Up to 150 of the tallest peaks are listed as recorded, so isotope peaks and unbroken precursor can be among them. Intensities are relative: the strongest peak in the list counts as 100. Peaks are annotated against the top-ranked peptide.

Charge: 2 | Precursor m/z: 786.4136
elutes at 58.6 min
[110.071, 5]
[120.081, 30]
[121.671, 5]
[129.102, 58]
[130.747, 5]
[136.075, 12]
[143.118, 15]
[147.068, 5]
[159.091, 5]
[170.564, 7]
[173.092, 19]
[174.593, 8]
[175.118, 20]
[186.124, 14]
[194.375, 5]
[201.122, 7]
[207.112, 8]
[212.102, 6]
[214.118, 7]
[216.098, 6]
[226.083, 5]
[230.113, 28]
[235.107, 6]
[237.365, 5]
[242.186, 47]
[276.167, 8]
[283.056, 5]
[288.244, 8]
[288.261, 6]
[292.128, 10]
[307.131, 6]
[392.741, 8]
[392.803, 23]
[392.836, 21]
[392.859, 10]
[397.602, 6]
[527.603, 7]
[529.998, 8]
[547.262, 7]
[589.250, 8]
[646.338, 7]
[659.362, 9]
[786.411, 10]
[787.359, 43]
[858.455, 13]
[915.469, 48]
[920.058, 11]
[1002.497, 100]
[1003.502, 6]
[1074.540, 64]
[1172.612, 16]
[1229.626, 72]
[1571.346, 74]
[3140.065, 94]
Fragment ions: 175.118: y1, 858.455: y8, 915.469: y9, 1002.497: y10, 1172.612: y12, 1229.626: y13, 173.092: b2, 230.113: b3, 212.102: b3-18, 786.411: p^2, 1003.502: y10+i
Possible peptides:
1. TAGLGGLSGPEAALAMR (confidence 99%)
Modifications: none
Monoisotopic mass: 1570.8137 Da
Intensity explained: 32%
Order not shown by the fragments: T1-A2, G6-L7, P10-M16

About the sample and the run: Derived from Schistosoma mansoni. Sample conditions: material: esophageal fragment of adult worm; time: adult, 45 days after mouse infection. The proteins were cleaved with trypsin. Spectra were acquired on Q Exactive HF.